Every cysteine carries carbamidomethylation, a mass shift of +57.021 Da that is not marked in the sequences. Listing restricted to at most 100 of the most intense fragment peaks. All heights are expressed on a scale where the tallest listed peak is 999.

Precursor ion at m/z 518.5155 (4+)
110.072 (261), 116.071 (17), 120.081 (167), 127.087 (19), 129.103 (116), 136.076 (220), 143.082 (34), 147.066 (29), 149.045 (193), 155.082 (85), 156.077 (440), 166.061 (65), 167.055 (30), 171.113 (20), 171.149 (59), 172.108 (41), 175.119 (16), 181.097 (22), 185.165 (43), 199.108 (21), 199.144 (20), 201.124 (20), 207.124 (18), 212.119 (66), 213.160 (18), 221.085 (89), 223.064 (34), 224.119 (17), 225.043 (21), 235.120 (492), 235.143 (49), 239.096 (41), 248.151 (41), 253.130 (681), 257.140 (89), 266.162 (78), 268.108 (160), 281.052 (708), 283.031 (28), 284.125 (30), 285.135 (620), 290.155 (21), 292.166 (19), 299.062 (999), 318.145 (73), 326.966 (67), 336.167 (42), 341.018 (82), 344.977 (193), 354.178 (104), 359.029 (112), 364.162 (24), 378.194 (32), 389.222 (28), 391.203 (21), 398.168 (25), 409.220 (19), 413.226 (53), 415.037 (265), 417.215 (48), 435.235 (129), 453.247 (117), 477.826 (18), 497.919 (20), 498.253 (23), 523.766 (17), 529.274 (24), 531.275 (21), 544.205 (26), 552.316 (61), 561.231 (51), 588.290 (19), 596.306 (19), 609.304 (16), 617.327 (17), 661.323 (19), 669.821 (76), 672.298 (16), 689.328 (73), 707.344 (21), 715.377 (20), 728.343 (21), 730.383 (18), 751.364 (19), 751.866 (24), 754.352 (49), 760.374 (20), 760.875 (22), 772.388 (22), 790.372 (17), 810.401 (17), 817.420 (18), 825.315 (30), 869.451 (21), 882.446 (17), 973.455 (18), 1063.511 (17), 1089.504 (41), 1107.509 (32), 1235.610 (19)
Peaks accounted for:
| m/z | ion |
|---|---|
| 156.077 | y1 |
| 253.130 | y2 |
| 354.178 | y3 |
| 453.247 | y4 |
| 552.316 | y5 |
| 715.377 | y6 |
| 869.451 | y8 |
| 435.235 | y8++ |
| 596.306 | y16+++ |
| 285.135 | b2 |
| 413.226 | b3 |
| 810.401 | b7 |
| 973.455 | b8 |
| 760.374 | b13++ |
| 235.120 | y2-H2O |
| 336.167 | y3-H2O |
| 751.364 | b13-H2O++ |
| 751.866 | b13-NH3++ |
| 257.140 | a2 |
| 284.125 | internal-PGE |
| 318.145 | internal-PGY |
| 398.168 | internal-PGEN |
| 417.215 | internal-PGYV |
| 561.231 | internal-PGENY |
| 617.327 | internal-PGYVVT |
| 689.328 | internal-PGENYK |
| 110.072 | H immonium |
| 120.081 | F immonium |
| 136.076 | Y immonium |
| 760.875 | b13++ M+1 |
First choice: FHKPGENYKTPGYVVTPH
Probability correct: 99%
Modifications: none; Calculated mass: 2070.0323 Da; Cleavages seen: 11 of 17; Protein: Glutamine--tRNA ligase (QARS1, P47897); Location: 231-248; Taxon: Homo sapiens; Measured neutral mass: 2070.033 Da; Order not fixed by the main ion series: F1-H2, P4-N7, K9-T10, P11-G12

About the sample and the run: Source species: Homo sapiens. Peptides were fragmented with HCD.